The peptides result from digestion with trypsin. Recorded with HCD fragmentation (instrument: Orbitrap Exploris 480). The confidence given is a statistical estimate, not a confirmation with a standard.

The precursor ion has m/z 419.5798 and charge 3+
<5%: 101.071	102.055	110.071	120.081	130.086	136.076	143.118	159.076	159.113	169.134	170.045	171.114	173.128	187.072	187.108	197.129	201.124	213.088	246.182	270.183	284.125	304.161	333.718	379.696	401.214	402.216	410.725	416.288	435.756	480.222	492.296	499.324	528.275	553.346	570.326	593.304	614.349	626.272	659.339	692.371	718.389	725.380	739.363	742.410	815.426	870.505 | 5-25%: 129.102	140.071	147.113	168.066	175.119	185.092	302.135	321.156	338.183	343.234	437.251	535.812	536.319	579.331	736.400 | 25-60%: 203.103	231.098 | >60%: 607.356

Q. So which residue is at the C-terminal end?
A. The residue is lysine (K).

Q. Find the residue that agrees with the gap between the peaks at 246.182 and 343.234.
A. Peak-to-peak difference 97.052; matches proline (P), residue mass 97.053.

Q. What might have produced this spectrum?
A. VSSLKQDGVPVK, probability 99%

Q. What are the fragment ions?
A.
  101.071 immonium Q
  129.102 y1-H2O
  130.086 y1-NH3
  147.113 y1
  159.113 a2
  187.108 b2
  246.182 y2
  343.234 y3
  435.756 y8++
  492.296 y9++
  499.324 y5
  535.812 y10++
  570.326 y11-H2O++
  579.331 y11++
  614.349 y6
  725.380 y7-NH3
  742.410 y7
  815.426 b8
  870.505 y8